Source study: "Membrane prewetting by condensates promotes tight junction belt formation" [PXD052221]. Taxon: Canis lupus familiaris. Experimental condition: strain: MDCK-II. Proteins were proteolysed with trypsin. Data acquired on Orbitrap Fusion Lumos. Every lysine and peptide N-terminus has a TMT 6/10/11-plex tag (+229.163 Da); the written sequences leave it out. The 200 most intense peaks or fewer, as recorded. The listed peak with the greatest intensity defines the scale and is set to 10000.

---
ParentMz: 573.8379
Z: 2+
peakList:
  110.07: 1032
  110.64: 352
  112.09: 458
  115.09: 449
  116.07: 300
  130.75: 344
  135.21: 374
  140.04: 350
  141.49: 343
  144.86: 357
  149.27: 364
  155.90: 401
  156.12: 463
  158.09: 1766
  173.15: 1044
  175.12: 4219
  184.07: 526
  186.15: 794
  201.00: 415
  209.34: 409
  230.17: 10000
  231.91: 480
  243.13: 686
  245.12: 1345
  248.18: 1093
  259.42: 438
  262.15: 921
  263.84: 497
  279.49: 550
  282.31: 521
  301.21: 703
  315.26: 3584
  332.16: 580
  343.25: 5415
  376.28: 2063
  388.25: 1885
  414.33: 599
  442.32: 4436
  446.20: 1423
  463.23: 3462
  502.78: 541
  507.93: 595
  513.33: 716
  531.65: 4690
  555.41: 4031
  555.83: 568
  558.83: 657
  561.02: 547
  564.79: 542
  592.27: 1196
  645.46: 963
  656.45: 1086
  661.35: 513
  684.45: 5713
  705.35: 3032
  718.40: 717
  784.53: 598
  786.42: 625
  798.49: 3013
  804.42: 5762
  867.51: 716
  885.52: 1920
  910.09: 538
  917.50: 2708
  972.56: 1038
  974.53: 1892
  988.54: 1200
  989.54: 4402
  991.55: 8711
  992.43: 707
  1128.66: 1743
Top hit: IVLENSSR
Confidence in the match: near certain
Modified residues: only the fixed ones
Formula: C46[13C]4H88N13[15N]O16
Theoretical neutral mass: 1145.6607 Da
Mass error: +0.5 ppm
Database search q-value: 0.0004
Neutral mass: 1145.661 Da
Peak assignments:
| m/z | ion |
|---|---|
| 230.17 | tag ion |
| 804.42 | y7 |
| 684.45 | b4 |
| 343.25 | b1 |
| 442.32 | b2 |
| 175.12 | y1 |
| 555.41 | b3 |
| 315.26 | a1 |
| 463.23 | y4 |
| 705.35 | y6 |
| 798.49 | b5 |
| 885.52 | b6 |
| 158.09 | y1-NH3 |
| 446.20 | y4-NH3 |
| 245.12 | y2-NH3 |
| 592.27 | y5 |
| 656.45 | a4 |
| 972.56 | b7 |
| 262.15 | y2 |
| 867.51 | b6-H2O |
| 243.13 | int LE |
| 786.42 | y7-H2O |
| 414.33 | a2 |
| 332.16 | y3-NH3 |
| 112.09 | immonium R-NH3 |